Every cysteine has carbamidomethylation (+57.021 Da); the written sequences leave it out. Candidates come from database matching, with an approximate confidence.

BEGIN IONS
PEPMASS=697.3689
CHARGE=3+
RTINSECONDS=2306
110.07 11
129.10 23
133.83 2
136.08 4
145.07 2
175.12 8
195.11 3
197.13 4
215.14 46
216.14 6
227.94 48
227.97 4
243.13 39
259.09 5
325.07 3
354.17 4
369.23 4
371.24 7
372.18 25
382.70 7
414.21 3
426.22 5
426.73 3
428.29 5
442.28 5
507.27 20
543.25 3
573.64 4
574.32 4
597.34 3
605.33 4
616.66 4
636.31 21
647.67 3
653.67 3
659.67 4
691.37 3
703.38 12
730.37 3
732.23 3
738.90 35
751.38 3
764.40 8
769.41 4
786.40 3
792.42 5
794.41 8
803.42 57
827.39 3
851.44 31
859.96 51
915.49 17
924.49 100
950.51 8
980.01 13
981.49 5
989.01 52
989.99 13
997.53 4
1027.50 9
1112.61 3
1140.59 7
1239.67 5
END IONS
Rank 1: LEELEAGRELVSKEGFQR
Match confidence: near certain, 99%
Mods: none | Elemental formula: C90H148N26O31 | Calculated mass: 2089.0804 Da | Mass error: +2.1 ppm | Share of listed intensity explained: 76% | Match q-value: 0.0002 | Precursor neutral mass: 2089.085 Da | Residues the ladder does not order: G7-E9, G15-Q17
Peak annotations: 924.49 y16++, 803.42 y14++, 989.01 y17++, 859.96 y15++, 215.14 a2, 243.13 b2, 738.90 y13++, 851.44 y7, 372.18 b3, 636.31 y5, 507.27 y4, 915.49 y16-H2O++, 980.01 y17-H2O++, 703.38 y12++, 1027.50 b9, 764.40 y6, 794.41 y14-H2O++, 950.51 y8, 175.12 y1, 1140.59 b10, 382.70 y6++, 426.22 y7++, 428.29 internal-LVSK, 259.09 internal-EE, 792.42 b14++, 1239.67 b11, 354.17 b3-H2O, 573.64 y15+++, 616.66 y16+++, 659.67 y17+++, 414.21 internal-EAGR, 691.37 p-H2O+++

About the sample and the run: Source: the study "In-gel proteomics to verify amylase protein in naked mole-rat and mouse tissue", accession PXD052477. The study's record names Mus musculus and Heterocephalus glaber. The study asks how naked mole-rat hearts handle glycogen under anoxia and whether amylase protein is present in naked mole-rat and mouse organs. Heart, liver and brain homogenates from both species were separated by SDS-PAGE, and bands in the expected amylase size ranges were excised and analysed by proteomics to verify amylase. Sample details: extract: in-gel tryptic digest. Enzyme used for proteolysis: trypsin. Instrument used: Orbitrap Exploris 480. Fragmentation used: HCD.